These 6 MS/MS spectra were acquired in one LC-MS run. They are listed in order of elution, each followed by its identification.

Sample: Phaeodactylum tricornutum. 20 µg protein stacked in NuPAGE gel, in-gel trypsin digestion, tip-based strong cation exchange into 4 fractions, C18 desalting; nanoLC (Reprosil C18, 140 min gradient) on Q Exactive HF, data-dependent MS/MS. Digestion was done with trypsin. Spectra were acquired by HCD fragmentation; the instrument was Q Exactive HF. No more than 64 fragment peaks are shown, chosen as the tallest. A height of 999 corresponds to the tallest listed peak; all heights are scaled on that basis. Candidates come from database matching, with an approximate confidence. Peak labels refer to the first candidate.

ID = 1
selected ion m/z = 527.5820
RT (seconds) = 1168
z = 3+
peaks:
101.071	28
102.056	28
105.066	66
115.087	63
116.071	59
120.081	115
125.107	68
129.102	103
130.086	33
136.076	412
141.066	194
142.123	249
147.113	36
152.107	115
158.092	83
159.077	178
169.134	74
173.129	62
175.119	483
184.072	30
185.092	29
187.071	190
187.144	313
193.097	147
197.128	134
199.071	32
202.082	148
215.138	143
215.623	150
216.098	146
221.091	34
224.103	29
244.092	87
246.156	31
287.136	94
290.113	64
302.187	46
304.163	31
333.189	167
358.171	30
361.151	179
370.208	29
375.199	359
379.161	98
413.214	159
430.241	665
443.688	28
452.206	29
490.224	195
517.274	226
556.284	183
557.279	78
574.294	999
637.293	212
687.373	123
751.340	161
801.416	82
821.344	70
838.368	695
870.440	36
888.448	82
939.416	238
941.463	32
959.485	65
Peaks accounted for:
y1 +R: 175.119
y2 +A: 246.156
y3 +S: 333.189
y4 +P: 430.241
y4^2: 215.623
y5 +S: 517.274
y6 +G: 574.294
y7 +L: 687.373
y8 +N: 801.416
y9 +S: 888.448
y10 +A: 959.485
b2 +AD: 187.071
b3 +G: 244.092
y1-NH3: 158.092
y4-NH3: 413.214
y6-H2O: 556.284
y9-H2O: 870.440
y10-H2O: 941.463
a2: 159.077
a3: 216.098
SN-H2O internal: 184.072
SP internal: 185.092
GY-CO internal: 193.097
SN internal: 202.082
GY internal: 221.091
SQA internal: 287.136
YSQ-H2O internal: 361.151
YSQ internal: 379.161
imm Q: 101.071
imm Y: 136.076
Putative peptide: ADGYSQASNLGSPSAR
Match probability: 99%
Backbone bonds with an ion: 12 of 15
Taxon: Phaeodactylum tricornutum
Probable co-eluting peptide: LTSNFDAER (2+, m/z 526.75): b2 215.138, y2 304.163, y3 375.199, y4 490.224, y5 637.293, y6 751.340, y7 838.368, y8 939.416

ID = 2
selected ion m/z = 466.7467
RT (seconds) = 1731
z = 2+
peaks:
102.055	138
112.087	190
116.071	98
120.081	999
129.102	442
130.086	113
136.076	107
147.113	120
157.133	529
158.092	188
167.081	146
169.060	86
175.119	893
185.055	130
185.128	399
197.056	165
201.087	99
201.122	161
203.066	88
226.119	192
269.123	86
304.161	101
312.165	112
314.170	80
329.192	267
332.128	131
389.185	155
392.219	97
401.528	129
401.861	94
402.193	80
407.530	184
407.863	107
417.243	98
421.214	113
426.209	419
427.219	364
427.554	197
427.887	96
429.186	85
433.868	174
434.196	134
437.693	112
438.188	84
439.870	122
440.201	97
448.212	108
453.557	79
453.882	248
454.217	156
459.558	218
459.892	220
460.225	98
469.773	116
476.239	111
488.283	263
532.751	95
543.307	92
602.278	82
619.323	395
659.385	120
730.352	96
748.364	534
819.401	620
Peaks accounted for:
y1 +R: 175.119
y2 +E: 304.161
y3 +L: 417.243
y4 +A: 488.283
y5 +M: 619.323
y6 +E: 748.364
y7 +A: 819.401
b2 +IA: 185.128
b3 +E: 314.170
y1-NH3: 158.092
y6-H2O: 730.352
a2: 157.133
AEM internal: 332.128
imm E: 102.055
imm R-NH3: 112.087
Putative peptide: IAEMALER
Match probability: 99%
Backbone bonds with an ion: 7 of 7
Taxon: Phaeodactylum tricornutum

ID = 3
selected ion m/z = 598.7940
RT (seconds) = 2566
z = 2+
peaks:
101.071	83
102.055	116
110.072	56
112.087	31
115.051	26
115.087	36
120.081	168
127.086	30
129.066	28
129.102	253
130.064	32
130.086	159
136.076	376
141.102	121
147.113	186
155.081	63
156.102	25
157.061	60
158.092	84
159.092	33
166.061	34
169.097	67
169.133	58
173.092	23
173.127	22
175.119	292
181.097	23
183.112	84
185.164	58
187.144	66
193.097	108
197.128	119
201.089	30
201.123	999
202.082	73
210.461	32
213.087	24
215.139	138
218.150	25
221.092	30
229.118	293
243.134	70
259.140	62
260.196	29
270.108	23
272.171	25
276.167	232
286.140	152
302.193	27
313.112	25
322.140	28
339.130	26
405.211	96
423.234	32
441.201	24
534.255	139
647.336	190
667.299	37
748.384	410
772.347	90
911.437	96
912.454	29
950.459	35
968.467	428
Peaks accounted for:
y1 +R: 175.119
y2 +T: 276.167
y3 +E: 405.211
y4 +E: 534.255
y5 +L: 647.336
y6 +T: 748.384
y8 +GY: 968.467
b2 +DL: 229.118
b3 +G: 286.140
y1-NH3: 158.092
y2-NH3: 259.140
y8-H2O: 950.459
a2: 201.123
TL-CO internal: 187.144
GY-CO internal: 193.097
TL-H2O internal: 197.128
TL internal: 215.139
GY internal: 221.092
LE internal: 243.134
GYT internal: 322.140
imm E: 102.055
imm R-NH3: 112.087
imm Y: 136.076
Putative peptide: DLGYTLEETR
Match probability: 99%
Backbone bonds with an ion: 8 of 9
Taxon: Phaeodactylum tricornutum

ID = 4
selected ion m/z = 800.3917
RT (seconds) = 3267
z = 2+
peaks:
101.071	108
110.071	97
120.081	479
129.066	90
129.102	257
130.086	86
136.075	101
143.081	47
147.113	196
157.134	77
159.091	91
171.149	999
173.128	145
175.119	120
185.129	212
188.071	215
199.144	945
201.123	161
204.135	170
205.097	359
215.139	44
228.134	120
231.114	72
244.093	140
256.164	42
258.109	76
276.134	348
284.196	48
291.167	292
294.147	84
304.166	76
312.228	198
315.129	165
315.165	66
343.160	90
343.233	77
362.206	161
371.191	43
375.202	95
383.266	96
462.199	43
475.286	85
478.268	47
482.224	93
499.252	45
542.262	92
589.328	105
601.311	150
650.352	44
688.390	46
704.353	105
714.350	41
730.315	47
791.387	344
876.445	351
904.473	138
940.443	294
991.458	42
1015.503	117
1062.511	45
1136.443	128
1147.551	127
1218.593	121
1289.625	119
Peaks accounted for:
y1 +K: 147.113
y2 +M[Oxidation]: 294.147
y4 +TF: 542.262
y6 +TA: 714.350
y8 +PE: 940.443
b2 +VV: 199.144
y1-H2O: 129.102
y1-NH3: 130.086
y4-CH4SO: 478.268
y6-CH4SO: 650.352
y8-CH4SO: 876.445
y10-CH4SO: 1062.511
a2: 171.149
p-H2O^2: 791.387
AAD internal: 258.109
FGA internal: 276.134
VFG internal: 304.166
GAAD internal: 315.129
VFGA internal: 375.202
imm F: 120.081
Putative peptide: VVFGAADPETATFM[Oxidation]K
Match probability: 90%
Backbone bonds with an ion: 6 of 14
Taxon: Phaeodactylum tricornutum
Probable co-eluting peptide: VVIAADQISDNLASGK (2+, m/z 800.93): y2 204.135, y3 291.167, b3 312.228, b4 383.266, y5 475.286, y6 589.328, y7 704.353, y9 904.473, y11 1147.551, y12 1218.593, y13 1289.625

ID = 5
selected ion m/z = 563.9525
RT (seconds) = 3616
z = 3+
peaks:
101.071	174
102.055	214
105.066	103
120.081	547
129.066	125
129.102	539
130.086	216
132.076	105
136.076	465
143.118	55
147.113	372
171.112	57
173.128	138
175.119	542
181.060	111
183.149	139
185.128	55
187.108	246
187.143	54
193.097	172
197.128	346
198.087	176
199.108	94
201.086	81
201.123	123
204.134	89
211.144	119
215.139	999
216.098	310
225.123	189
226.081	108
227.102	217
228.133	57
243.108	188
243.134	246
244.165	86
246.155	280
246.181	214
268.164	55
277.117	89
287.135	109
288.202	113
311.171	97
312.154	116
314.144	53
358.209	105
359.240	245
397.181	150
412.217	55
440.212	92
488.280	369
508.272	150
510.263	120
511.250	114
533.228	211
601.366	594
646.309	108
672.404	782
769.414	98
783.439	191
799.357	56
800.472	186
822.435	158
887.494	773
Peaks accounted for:
y1 +K: 147.113
y2 +V: 246.181
y4 +FD: 508.272
y7 +NTV: 822.435
b2 +NQ: 243.108
b3 +A: 314.144
y1-H2O: 129.102
y1-NH3: 130.086
b2-NH3: 226.081
b4-H2O: 397.181
b5-H2O: 510.263
b5-NH3: 511.250
imm Q: 101.071
imm E: 102.055
imm F: 120.081
Putative peptide: NQATINPENTVFDVK
Match probability: 90%
Backbone bonds with an ion: 6 of 14
Taxon: Phaeodactylum tricornutum

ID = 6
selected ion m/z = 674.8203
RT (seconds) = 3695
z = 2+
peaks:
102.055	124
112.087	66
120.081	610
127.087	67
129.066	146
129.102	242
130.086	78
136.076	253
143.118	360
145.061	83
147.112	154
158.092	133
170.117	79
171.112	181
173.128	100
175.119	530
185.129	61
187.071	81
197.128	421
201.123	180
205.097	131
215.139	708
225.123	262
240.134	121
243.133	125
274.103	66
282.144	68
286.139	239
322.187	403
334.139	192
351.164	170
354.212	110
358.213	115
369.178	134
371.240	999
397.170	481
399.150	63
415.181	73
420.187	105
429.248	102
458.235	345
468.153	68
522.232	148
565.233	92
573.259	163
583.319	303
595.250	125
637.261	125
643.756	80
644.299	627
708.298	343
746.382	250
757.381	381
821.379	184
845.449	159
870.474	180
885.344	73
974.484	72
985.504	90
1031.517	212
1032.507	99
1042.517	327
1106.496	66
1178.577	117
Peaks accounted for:
y1 +R: 175.119
y4 +AM[Oxidation]E: 522.232
y5 +D: 637.261
y6 +A: 708.298
y7 +I: 821.379
b2 +EI: 243.133
b4 +GD: 415.181
y1-NH3: 158.092
y4-CH4SO: 458.235
y5-CH4SO: 573.259
y6-CH4SO: 644.299
y7-CH4SO: 757.381
y10-CH4SO: 1042.517
b2-H2O: 225.123
b3-H2O: 282.144
b4-H2O: 397.170
a1: 102.055
a2: 215.139
IGD internal: 286.139
imm R-NH3: 112.087
Putative peptide: EIGDLIADAM[Oxidation]ER
Match probability: 90%
Backbone bonds with an ion: 7 of 11
Taxon: Phaeodactylum tricornutum
Probable co-eluting peptide: AVFGEVYPDPVR (2+, m/z 674.85): b2 171.112, y3 371.240, y5 583.319, y6 746.382, y7 845.449, y9 1031.517, y10 1178.577